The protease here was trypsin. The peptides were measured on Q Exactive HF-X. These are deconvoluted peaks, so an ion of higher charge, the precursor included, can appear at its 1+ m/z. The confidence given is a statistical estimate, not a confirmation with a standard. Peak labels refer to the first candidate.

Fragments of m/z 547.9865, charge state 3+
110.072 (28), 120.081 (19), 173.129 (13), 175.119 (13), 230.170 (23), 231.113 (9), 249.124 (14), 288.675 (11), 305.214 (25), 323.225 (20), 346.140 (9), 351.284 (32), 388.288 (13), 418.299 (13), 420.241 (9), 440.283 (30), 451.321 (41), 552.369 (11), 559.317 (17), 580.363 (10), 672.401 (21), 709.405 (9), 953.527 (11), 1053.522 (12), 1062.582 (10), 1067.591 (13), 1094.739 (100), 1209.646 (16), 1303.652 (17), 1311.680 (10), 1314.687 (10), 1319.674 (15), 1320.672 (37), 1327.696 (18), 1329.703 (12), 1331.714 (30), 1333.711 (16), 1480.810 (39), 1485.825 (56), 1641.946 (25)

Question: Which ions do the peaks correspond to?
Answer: y1 at 451.321 | parent at 1641.946 | tag ion at 305.214 | b3-NH3 at 672.401 | F immonium at 120.081 | b2-NH3 at 559.317 | b2++ at 288.675 | y5 at 953.527 | y2 at 580.363 | b6 at 1062.582 | b1 at 420.241 | y3 at 709.405

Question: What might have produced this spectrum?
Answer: (+304.21)-DRLPFEEK(+304.21) - 99%

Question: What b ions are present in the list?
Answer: b1, b2 and b6.